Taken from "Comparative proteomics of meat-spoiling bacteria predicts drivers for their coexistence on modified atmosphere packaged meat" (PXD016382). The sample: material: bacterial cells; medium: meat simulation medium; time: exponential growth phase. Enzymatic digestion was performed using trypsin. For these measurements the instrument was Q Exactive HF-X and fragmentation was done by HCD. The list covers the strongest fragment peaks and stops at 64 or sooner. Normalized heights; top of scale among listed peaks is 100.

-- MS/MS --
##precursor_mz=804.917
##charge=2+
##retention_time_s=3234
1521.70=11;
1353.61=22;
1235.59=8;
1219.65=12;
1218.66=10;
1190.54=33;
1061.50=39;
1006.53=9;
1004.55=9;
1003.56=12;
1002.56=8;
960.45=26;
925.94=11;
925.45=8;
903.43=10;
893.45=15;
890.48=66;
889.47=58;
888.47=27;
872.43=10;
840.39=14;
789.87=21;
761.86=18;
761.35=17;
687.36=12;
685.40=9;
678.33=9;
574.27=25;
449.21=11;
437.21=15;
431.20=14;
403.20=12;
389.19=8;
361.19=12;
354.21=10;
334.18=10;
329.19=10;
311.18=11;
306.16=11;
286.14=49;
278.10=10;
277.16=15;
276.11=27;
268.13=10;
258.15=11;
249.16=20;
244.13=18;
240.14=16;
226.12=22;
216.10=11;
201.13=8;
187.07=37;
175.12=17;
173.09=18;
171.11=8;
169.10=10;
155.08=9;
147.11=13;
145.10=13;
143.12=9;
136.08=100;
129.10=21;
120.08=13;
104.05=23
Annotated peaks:
ion	m/z
immonium M	104.05
b2-H2O	226.12
b2	244.13
y8	893.45
y1	147.11
y9	1006.53
Proposed sequence: N(deam)KLDMLAMVQETSK (speculative, 30%)